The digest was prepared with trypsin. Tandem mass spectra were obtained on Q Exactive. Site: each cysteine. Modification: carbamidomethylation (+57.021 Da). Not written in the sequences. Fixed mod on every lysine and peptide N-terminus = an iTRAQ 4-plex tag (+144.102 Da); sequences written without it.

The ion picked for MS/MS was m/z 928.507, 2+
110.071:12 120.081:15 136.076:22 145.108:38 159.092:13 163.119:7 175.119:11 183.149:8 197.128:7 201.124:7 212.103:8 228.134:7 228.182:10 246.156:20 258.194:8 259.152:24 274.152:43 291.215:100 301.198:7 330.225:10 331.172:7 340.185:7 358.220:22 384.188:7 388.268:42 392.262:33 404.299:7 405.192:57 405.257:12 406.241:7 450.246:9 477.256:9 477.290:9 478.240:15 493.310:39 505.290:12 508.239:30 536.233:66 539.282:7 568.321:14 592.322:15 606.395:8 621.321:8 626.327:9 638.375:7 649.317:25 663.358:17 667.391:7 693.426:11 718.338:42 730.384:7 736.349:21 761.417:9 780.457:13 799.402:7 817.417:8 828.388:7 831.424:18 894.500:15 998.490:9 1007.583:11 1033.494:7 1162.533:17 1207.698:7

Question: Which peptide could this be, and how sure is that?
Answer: EMMLSIINSSITTK
P(correct): 0.99
Lower-ranked matches: none

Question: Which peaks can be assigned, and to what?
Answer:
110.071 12 unknown
120.081 15 unknown
136.076 22 unknown
145.108 38 whole tag
159.092 13 unknown
163.119 7 unknown
175.119 11 unknown
183.149 8 unknown
197.128 7 unknown
201.124 7 int. LS
212.103 8 unknown
228.134 7 int. IN
228.182 10 unknown
246.156 20 a1
258.194 8 unknown
259.152 24 unknown
274.152 43 b1
291.215 100 y1
301.198 7 unknown
330.225 10 unknown
331.172 7 unknown
340.185 7 unknown
358.220 22 unknown
384.188 7 unknown
388.268 42 unknown
392.262 33 y2
404.299 7 unknown
405.192 57 b2
405.257 12 unknown
406.241 7 unknown
450.246 9 unknown
477.256 9 unknown
477.290 9 unknown
478.240 15 unknown
493.310 39 y3
505.290 12 unknown
508.239 30 a3
536.233 66 b3
539.282 7 unknown
568.321 14 unknown
592.322 15 unknown
606.395 8 y4
621.321 8 a4
626.327 9 unknown
638.375 7 unknown
649.317 25 b4
663.358 17 unknown
667.391 7 unknown
693.426 11 y5
718.338 42 b5-H2O
730.384 7 unknown
736.349 21 b5
761.417 9 unknown
780.457 13 y6
799.402 7 unknown
817.417 8 unknown
828.388 7 unknown
831.424 18 b6-H2O
894.500 15 y7
998.490 9 unknown
1007.583 11 y8
1033.494 7 unknown
1162.533 17 unknown
1207.698 7 y10

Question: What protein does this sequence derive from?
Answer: T-complex protein 1 subunit gamma (Cct3, P80318), residues 150 to 163.

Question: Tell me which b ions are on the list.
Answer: b1, b2, b3, b4 and b5.

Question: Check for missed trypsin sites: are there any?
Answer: None.

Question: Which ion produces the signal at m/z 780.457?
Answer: The ion at m/z 780.457 is y6, corresponding to the last 6 residues (SSITTK), charge 1+.